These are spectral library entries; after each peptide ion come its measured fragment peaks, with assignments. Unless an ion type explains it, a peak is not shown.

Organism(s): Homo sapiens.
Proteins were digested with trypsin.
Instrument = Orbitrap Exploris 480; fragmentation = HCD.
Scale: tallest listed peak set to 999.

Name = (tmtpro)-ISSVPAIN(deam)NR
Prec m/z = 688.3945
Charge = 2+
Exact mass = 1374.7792
289.161;999 y2
175.119;396 y1
305.214;299 cleaved tag
691.429;202 b4
418.298;151 b1
592.362;136 b3
404.189;121 y3
272.135;94 y2-NH3
1087.630;88 b8
390.303;78 a1
958.494;75 y9
663.436;72 a4
859.522;64 b6
112.087;64 R-NH3 immonium
685.363;60 y6
169.097;57 int(PA)
158.092;55 y1-NH3
673.418;41 b4-H2O
387.162;40 y3-NH3
668.336;35 y6-NH3
141.102;32 int(PA-CO)
574.351;31 b3-H2O
$$$$
Estimated confidence: 99%

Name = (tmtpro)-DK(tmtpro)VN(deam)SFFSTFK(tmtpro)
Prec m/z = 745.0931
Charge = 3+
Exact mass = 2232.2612
451.319;999 y1
120.081;829 F immonium
533.822;532 b4++
305.214;515 cleaved tag
598.387;417 y2
420.240;410 b1
786.467;344 y4
1167.635;333 y7
650.872;301 b6++
699.435;280 y3
577.338;263 b5++
724.409;183 b7++
1282.663;177 y8
933.533;169 y5
809.439;145 b9-H2O++
758.918;139 b8-H2O++
1066.639;121 b4
739.091;114 precursor-H2O+++
767.924;111 b8++
1080.605;110 y6
1300.732;105 b6
476.310;104 b3++
$$$$
Estimated confidence: 99%

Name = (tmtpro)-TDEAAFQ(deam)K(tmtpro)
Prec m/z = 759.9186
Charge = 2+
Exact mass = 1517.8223
792.404;999 b5
451.319;986 y1
721.368;889 b4
305.214;817 cleaved tag
1068.510;785 b7
521.288;736 b2
798.467;647 y4
650.330;609 b3
727.429;604 y3
998.546;540 y6
939.472;468 b6
580.362;431 y2
869.504;427 y5
120.081;303 F immonium
406.261;262 b1
750.909;221 precursor-H2O++
693.373;187 a4
1113.576;172 y7
764.408;163 a5
622.338;155 a3
$$$$
Estimated confidence: 99%

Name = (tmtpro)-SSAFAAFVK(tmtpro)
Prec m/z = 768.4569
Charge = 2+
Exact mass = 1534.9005
451.319;999 y1
697.383;812 b4
839.457;698 b6
550.314;497 b3
986.525;464 b7
305.214;438 cleaved tag
550.387;418 y2
120.081;391 F immonium
697.455;390 y3
1085.594;345 b8
479.277;292 b2
392.246;271 b1
839.529;223 y5
669.387;181 a4
958.533;145 a7
522.319;137 a3
364.250;97 a1
1057.634;82 y7
1144.662;81 y8
986.600;70 y6
306.145;66 int(SAF)
821.447;58 b6-H2O
290.150;55 int(AFA)
811.461;46 a6
$$$$
Estimated confidence: 99%

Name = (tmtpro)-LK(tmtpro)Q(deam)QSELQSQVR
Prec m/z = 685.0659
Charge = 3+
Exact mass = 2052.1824
175.118;999 y1
662.391;815 b6++
305.214;733 cleaved tag
730.419;487 y6
1203.592;456 y10
1074.551;432 y9
718.932;412 b7++
946.484;368 y8
418.297;292 b1
490.324;274 b3++
818.453;271 y11++
489.276;265 y4
597.869;250 b5++
782.961;230 b8++
554.353;211 b4++
679.390;200 precursor-NH3+++
617.335;195 y5
158.092;183 y1-NH3
390.302;159 a1
$$$$
Estimated confidence: 99%

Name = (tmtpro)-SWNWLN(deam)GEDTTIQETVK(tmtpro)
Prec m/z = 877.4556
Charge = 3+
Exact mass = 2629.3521
451.319;999 y1
692.367;559 b3
991.531;396 b5
651.435;394 y3
159.091;356 W immonium
550.388;354 y2
1106.557;335 b6
780.477;297 y4
908.535;282 y5
305.214;175 cleaved tag
1292.621;157 b8
891.509;149 y5-NH3
392.246;116 b1
302.098;113 int(N(deam)GE)
1407.647;105 b9
578.324;83 b2
762.466;82 y4-H2O
1021.621;81 y6
417.124;75 int(N(deam)GED)
1591.733;73 b11-H2O
1163.578;70 b7
258.108;69 int(QE)
187.144;66 int(TI-CO)
890.524;65 y5-H2O
445.766;51 y5-H2O++
242.149;49 int(IQ)
187.071;49 int(GE)
217.081;48 int(DT)
215.139;46 int(TI)
229.118;39 int(LN(deam))
431.214;38 int(DTTI)
$$$$
Estimated confidence: 99%